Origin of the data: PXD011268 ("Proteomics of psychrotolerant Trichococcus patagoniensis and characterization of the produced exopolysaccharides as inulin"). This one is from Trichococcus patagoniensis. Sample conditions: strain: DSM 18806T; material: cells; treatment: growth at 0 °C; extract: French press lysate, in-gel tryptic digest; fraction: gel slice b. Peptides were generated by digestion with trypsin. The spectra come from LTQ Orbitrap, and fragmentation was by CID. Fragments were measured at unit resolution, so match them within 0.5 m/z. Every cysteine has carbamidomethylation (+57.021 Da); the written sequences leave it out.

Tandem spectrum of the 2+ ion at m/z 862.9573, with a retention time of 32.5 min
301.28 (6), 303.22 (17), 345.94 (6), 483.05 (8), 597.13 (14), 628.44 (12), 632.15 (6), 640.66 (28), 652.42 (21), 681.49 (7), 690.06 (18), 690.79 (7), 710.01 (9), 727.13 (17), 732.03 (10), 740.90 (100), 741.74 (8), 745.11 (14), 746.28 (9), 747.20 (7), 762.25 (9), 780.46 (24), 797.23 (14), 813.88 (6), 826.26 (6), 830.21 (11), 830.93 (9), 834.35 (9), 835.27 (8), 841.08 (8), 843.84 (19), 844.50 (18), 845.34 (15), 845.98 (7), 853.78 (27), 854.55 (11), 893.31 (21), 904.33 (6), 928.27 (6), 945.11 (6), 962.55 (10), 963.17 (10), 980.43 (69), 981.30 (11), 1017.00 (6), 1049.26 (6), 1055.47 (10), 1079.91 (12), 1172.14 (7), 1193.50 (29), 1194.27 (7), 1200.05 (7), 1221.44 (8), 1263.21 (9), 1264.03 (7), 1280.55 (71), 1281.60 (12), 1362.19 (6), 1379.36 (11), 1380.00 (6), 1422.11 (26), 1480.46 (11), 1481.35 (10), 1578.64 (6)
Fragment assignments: 303.22 [y2 +RK] | 652.42 [y5 +FSD] | 780.46 [y6 +Q] | 893.31 [y7 +L] | 980.43 [y8 +S] | 1193.50 [y10 +NV] | 597.13 [y10++] | 1280.55 [y11 +S] | 640.66 [y11++] | 1480.46 [y13 +TV] | 740.90 [y13++] | 797.23 [y14++ +I] | 345.94 [b3 +MIT] | 745.11 [b7] | 1578.64 [b14] | 762.25 [y6-H2O] | 681.49 [y12-H2O++] | 732.03 [y13-H2O++] | 928.27 [b9-NH3] | 1055.47 [b10-H2O] | 853.78 [precursor-H2O++] | 981.30 [y8 13C] | 1281.60 [y11 13C] | 1481.35 [y13 13C]
Rank 1: MITVSNVSLQFSDRK - almost certain
Modified residues: none
Monoisotopic mass: 1723.8927 Da
Matched intensity: 59%
Bond coverage: 11 of 14
Source protein: ATPase subunit of ABC transporter with duplicated ATPase domains (C8U37_1239, A0A2T5IBQ4)
Location: 1-15
Measured neutral mass: 1723.900 Da